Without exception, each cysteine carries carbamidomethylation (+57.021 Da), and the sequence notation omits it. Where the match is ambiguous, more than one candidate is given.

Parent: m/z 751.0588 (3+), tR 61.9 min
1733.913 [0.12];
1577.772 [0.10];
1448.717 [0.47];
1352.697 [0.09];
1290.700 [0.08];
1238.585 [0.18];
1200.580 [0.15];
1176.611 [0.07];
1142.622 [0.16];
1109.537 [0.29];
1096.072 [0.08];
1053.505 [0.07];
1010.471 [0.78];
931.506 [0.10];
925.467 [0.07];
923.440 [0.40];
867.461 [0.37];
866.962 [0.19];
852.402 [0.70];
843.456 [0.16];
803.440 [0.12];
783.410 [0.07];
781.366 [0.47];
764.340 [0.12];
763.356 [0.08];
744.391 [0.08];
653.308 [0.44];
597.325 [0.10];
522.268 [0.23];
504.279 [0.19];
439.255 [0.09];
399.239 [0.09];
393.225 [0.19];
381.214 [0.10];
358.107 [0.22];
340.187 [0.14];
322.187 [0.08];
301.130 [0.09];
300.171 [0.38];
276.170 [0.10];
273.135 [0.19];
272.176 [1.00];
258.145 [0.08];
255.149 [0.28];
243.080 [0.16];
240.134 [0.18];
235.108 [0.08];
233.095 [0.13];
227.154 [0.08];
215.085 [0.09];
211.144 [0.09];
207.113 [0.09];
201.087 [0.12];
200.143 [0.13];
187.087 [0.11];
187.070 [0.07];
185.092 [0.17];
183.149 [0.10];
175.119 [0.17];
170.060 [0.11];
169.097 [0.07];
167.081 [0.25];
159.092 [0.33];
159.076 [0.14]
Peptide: unassigned
Neutral mass: 2250.155 Da

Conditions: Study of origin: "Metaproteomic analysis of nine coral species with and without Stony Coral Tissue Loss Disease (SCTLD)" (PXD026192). Recorded for this sample: organism: Dichocoenia stokesii; material: coral nubbin (tissue with skeleton). The digestion used trypsin. For these measurements the instrument was Orbitrap Fusion Lumos.